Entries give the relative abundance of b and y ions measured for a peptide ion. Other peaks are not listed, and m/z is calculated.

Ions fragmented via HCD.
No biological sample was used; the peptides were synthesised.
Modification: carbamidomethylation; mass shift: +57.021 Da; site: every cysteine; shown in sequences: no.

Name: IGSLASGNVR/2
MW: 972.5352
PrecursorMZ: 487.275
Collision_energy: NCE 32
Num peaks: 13
171.113 220 b2
175.119 80 y1
258.145 290 b3
274.187 20 y2
371.229 10 b4
388.230 10 y3
402.222 10 y8^2
445.252 170 y4
532.284 619 y5
603.321 999 y6
716.405 200 y7
803.437 250 y8
860.458 679 y9

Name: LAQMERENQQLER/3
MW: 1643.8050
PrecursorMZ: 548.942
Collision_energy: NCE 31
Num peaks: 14
175.119 70 y1
185.128 140 b2
304.162 30 y2
313.187 50 b3
417.246 70 y3
536.778 80 y8^2
545.304 60 y4
601.300 160 y9^2
666.820 579 y10^2
673.363 20 y5
730.849 999 y11^2
766.368 779 y12^2
787.406 20 y6
916.448 20 y7

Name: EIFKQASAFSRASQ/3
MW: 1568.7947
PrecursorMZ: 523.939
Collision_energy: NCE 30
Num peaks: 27
147.076 320 y1
234.108 80 y2
243.134 509 b2
305.146 20 y3
348.177 230 y6^2
359.200 40 b6^2
383.696 20 y7^2
390.202 40 b3
402.716 60 b7^2
427.212 10 y8^2
438.235 20 b8^2
461.247 120 y4
548.279 979 y5
590.807 180 y11^2
633.336 140 b11^2
646.356 70 b5
664.341 519 y12^2
668.854 40 b12^2
695.347 999 y6
712.370 130 b13^2
717.393 90 b6
766.384 490 y7
804.425 80 b7
853.416 220 y8
875.462 130 b8
924.453 170 y9
1052.512 170 y10

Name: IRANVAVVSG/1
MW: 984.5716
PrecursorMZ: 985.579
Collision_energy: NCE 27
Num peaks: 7
270.192 383 b2
455.272 566 b4
554.341 400 b5
625.378 400 b6
724.446 500 b7
823.515 666 b8
910.547 999 b9

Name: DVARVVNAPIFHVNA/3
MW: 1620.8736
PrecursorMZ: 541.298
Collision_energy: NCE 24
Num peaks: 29
204.098 30 y2
215.103 140 b2
271.158 10 b5^2
286.140 10 b3
303.166 20 y3
320.692 30 b6^2
377.714 290 b7^2
399.219 999 y7^2
413.233 340 b8^2
434.737 100 y8^2
440.225 40 y4
442.241 20 b4
461.759 40 b9^2
491.759 10 y9^2
518.301 10 b10^2
541.309 490 b5
587.294 140 y5
640.378 110 b6
660.365 40 b12^2
668.878 10 y12^2
700.378 120 y6
704.396 390 y13^2
709.899 30 b13^2
754.421 290 b7
766.920 50 b14^2
797.430 649 y7
825.458 420 b8
868.468 40 y8
982.510 40 y9

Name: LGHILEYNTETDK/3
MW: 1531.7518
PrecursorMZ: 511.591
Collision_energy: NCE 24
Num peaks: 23
147.113 150 y1
171.113 50 b2
262.140 130 y2
297.142 190 y5^2
308.172 240 b3
332.195 240 b6^2
354.164 180 y6^2
363.187 370 y3
413.727 120 b7^2
421.256 240 b4
435.696 190 y7^2
470.748 260 b8^2
492.230 519 y4
521.272 100 b9^2
534.340 260 b5
593.278 999 y5
663.382 949 b6
707.321 709 y6
710.341 50 y12^2
826.446 400 b7
870.384 230 y7
940.489 110 b8
999.427 60 y8

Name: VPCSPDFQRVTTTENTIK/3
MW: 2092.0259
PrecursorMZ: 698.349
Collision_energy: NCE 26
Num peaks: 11
147.113 91 y1
197.128 227 b2
357.159 136 b3
444.191 91 b4
656.271 91 b6
719.388 272 y12^2
825.428 681 y14^2
868.944 727 y15^2
917.425 45 b16^2
948.960 999 y16^2
997.486 318 y17^2

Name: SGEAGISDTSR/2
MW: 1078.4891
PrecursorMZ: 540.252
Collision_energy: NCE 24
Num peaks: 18
145.061 180 b2
175.119 10 y1
262.151 30 y2
274.103 460 b3
345.140 270 b4
363.199 60 y3
402.162 190 b5
403.704 30 y8^2
468.225 60 y9^2
478.226 120 y4
496.736 30 y10^2
515.246 210 b6
565.258 999 y5
602.278 20 b7
678.342 250 y6
735.363 899 y7
806.400 569 y8
935.443 30 y9

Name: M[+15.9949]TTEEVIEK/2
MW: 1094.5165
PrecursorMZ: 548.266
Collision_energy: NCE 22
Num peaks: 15
147.113 260 y1
249.090 999 b2
276.155 390 y2
350.138 100 b3
389.239 320 y3
424.224 70 y7^2
479.181 60 b4
488.308 190 y4
608.223 60 b5
617.350 220 y5
707.292 90 b6
746.393 330 y6
820.376 60 b7
847.441 839 y7
948.488 150 y8

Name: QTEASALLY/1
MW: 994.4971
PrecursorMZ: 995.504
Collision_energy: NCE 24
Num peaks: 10
230.114 20 b2
359.156 20 b3
430.193 70 b4
517.225 60 b5
566.318 20 y5
588.262 180 b6
637.356 20 y6
701.346 579 b7
766.398 20 y7
814.430 999 b8

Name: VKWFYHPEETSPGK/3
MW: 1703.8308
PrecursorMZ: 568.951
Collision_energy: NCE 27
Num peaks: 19
147.113 20 y1
228.171 110 b2
301.187 80 y3
414.250 30 b3
422.706 180 y8^2
431.224 20 b6^2
489.267 20 y5
491.235 40 y9^2
572.767 70 y10^2
618.309 30 y6
646.301 140 y11^2
702.833 10 b11^2
739.341 999 y12^2
747.352 20 y7
803.388 80 y13^2
844.405 220 y8
861.441 50 b6
981.464 40 y9
1144.527 30 y10

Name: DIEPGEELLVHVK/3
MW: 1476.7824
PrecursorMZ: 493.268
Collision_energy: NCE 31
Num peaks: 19
147.113 120 y1
229.118 509 b2
246.181 190 y2
298.200 20 y5^2
354.742 30 y6^2
358.161 70 b3
383.240 390 y3
419.263 20 y7^2
482.309 380 y4
483.785 20 y8^2
512.295 90 y9^2
560.822 999 y10^2
595.393 440 y5
625.343 20 y11^2
708.477 310 y6
770.320 20 b7
837.519 270 y7
966.562 90 y8
1023.583 320 y9

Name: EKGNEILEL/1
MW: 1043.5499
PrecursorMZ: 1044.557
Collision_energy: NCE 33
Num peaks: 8
258.145 330 b2
315.166 250 b3
429.209 549 b4
558.252 789 b5
671.336 999 b6
784.420 649 b7
913.463 490 b8
915.515 190 y8